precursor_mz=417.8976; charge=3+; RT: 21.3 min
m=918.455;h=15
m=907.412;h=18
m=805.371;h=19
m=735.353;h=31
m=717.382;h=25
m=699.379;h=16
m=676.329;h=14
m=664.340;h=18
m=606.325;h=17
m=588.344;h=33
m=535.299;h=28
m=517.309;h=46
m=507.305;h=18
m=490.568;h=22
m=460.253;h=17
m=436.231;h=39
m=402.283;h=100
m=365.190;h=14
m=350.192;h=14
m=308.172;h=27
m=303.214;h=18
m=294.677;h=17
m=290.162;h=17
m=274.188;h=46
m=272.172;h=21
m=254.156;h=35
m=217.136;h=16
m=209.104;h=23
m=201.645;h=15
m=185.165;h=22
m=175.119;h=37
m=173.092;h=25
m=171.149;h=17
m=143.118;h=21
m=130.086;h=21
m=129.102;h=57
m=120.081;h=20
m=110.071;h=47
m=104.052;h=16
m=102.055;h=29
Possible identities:
1) GLHAGVEADVRK - 0.99
Formula: C53H90N18O17
Intensity explained: 60%
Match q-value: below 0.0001
Measured neutral mass: 1250.671 Da
Residues whose order the peaks leave open: G1-H3, A4-G5, R11-K12
Assignments:
imm E 102.06
imm H 110.07
y1-H2O 129.10
y1-NH3 130.09
a2 143.12
y3++ 201.65
HA internal 209.10
b3-H2O 290.16
y5++ 294.68
y2 303.21
b3 308.17
y6-H2O++ 350.19
y3 402.28
b5 436.23
a6 507.31
y4 517.31
b6 535.30
y5 588.34
b7 664.34
y6-H2O 699.38
y6 717.38

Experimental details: Taxon: Arabidopsis thaliana. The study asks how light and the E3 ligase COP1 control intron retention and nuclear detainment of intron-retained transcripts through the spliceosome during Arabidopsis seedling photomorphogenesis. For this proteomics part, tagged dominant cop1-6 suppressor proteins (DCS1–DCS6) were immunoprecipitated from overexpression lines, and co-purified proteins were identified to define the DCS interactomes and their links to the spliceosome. The sample: genotype: DCS2 overexpression (YFP tag); treatment: immunoprecipitation bait DCS2 (YFP tag). Digestion of the proteins employed trypsin. Instrument: Orbitrap Fusion; fragmentation: HCD.